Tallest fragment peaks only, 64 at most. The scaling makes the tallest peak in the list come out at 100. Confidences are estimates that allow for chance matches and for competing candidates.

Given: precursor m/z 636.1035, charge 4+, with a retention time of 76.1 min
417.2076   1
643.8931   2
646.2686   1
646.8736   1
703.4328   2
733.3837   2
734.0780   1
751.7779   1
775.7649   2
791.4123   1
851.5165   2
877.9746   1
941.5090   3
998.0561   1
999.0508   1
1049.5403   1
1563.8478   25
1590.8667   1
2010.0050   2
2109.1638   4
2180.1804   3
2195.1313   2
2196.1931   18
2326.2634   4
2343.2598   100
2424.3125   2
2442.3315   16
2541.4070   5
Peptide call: VVFSNLQDKFAVTELFKEISVK - 90%
PTMs: none | Formula: C119H189N27O34 | Theoretical neutral mass: 2540.3890 Da | Error: -1.6 ppm | Share of listed intensity explained: 75% | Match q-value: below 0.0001 | Measured neutral mass: 2540.385 Da
Fragment assignments: 703.4328 is y6, 646.8736 is y11²⁺, 941.5090 is y16²⁺, 998.0561 is y17²⁺ +L, 2109.1638 is y18 +N, 2196.1931 is y19 +S, 2343.2598 is y20 +F, 2442.3315 is y21 +V, 2326.2634 is y20-NH3, 2424.3125 is y21-H2O, 2541.4070 is prec

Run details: Protein cleavage by trypsin. The mass spectrometer used for acquisition was timsTOF Pro.